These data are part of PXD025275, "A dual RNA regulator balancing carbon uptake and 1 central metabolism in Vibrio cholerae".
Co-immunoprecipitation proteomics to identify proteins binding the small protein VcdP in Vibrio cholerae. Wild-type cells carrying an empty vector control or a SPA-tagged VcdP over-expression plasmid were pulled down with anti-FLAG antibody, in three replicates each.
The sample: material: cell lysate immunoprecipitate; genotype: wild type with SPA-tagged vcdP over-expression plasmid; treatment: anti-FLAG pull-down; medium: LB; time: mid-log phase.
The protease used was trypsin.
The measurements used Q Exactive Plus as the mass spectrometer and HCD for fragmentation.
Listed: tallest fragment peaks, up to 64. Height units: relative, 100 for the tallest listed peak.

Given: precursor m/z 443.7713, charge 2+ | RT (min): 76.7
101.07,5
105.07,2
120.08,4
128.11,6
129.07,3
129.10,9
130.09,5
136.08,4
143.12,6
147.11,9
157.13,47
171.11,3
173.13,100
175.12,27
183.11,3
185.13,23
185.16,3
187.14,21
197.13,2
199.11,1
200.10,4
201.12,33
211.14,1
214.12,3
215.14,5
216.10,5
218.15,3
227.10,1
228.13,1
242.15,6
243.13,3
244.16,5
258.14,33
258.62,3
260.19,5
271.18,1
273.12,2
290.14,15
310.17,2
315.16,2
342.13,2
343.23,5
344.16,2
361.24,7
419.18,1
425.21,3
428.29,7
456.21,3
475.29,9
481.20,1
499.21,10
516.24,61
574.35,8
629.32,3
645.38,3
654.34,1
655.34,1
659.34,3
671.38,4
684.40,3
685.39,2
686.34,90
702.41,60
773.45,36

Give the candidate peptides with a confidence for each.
{"LAGAVNTLK": "99%"}

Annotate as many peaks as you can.
147.11 (y1); 260.19 (y2); 361.24 (y3); 475.29 (y4); 574.35 (y5); 702.41 (y7); 773.45 (y8); 185.13 (b2); 242.15 (b3); 129.10 (y1-H2O); 130.09 (y1-NH3); 343.23 (y3-H2O); 684.40 (y7-H2O); 685.39 (y7-NH3); 157.13 (a2); 200.10 (AGA internal); 228.13 (GAV internal); 315.16 (VNT internal)

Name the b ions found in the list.
b2 and b3.

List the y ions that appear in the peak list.
y1, y2, y3, y4, y5, y7 and y8.

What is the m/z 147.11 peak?
m/z: 147.11 | Ion: y1 | Description: the last residue (K), charge 1+

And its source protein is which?
Shikimate dehydrogenase (NADP(+)) (aroE, Q9KVT3), residues 85 to 93.